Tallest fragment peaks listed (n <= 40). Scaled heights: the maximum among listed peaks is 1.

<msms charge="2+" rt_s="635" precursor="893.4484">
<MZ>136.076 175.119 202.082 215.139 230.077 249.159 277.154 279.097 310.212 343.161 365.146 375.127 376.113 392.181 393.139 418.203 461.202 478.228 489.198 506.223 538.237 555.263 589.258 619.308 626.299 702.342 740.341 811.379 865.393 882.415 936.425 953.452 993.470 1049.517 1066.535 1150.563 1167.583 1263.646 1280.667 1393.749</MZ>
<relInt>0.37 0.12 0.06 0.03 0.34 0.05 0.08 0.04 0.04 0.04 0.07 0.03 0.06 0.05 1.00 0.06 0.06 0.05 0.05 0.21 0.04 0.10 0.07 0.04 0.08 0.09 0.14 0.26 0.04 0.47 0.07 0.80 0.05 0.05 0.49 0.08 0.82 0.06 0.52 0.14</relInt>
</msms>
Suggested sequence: NDYLLTLAAANAHQDR
Certainty: 99%
Modified residues: none; Molecular formula: C76H120N24O26; Monoisotopic mass: 1784.8806 Da; Mass error: +0.9 ppm; Share of listed intensity explained: 96%; Cleavages seen: 13 of 15; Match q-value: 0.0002; Measured neutral mass: 1784.882 Da
Fragment annotation: 136.076 imm Y, 175.119 y1, 202.082 a2, 215.139 LT internal, 230.077 b2, 249.159 YL-CO internal, 277.154 YL internal, 279.097 DY internal, 365.146 a3, 375.127 b3-H2O, 376.113 b3-NH3, 392.181 DYL internal, 393.139 b3, 418.203 y3, 478.228 a4, 489.198 b4-NH3, 506.223 b4, 538.237 y4-NH3, 555.263 y4, 619.308 b5, 626.299 y5, 702.342 b6-H2O, 740.341 y6, 811.379 y7, 865.393 y8-NH3, 882.415 y8, 936.425 y9-NH3, 953.452 y9, 1049.517 y10-NH3, 1066.535 y10, 1150.563 y11-NH3, 1167.583 y11, 1263.646 y12-NH3, 1280.667 y12, 1393.749 y13

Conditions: The enzyme used for digestion was trypsin. The mass spectrometer used for acquisition was Orbitrap Fusion Lumos.